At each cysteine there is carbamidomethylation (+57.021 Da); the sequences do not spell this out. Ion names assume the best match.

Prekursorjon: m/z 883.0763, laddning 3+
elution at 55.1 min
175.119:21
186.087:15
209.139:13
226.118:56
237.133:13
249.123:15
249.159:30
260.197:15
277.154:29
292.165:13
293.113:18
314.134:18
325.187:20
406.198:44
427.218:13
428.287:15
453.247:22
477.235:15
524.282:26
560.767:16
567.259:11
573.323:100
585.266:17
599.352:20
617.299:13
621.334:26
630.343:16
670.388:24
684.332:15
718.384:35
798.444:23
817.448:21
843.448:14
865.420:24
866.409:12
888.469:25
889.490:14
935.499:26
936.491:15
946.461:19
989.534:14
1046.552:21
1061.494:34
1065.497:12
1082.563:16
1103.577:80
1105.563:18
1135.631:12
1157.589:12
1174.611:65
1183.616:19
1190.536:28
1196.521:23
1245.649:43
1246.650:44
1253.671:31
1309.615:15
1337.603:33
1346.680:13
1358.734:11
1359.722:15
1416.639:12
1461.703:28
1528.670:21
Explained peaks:
1461.703	y12+
935.499	y8+
670.388	y6+
798.444	y7+
175.119	y1+
599.352	y5+
1183.616	y10+
1082.563	y9+
186.087	b2+
1346.680	y11+
Peptide call: ANDSDQGANAEIDYTFHQAPEVVR
ID confidence: good, 90%
Formula: C112H167N33O42; Calculated monoisotopic mass: 2646.1946 Da; Matched intensity: 13%; Cleavages seen: 10 of 23; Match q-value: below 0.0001; Protein's organism: Zalophus californianus; Neutral mass: 2646.207 Da; Stretches of unproven order: A1-N2, D3-I12, P20-V23
Probable co-eluting peptide: IYELAAGGTAVGTGLNTR (2+), giving b2+ 277.154, b3+ 406.198, y7+ 718.384, y8+ 817.448, y10+ 989.534, b11+ 1046.552, y12+ 1103.577, y13+ 1174.611, y14+ 1245.649, y15+ 1358.734

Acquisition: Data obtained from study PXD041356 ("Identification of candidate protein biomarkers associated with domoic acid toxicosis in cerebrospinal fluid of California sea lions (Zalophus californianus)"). Sample from Zalophus californianus. Experimental condition: material: cerebrospinal fluid; setting: stranded animals in rehabilitation, collected post-mortem. Digestion enzyme: trypsin. Instrument | Orbitrap Fusion Lumos.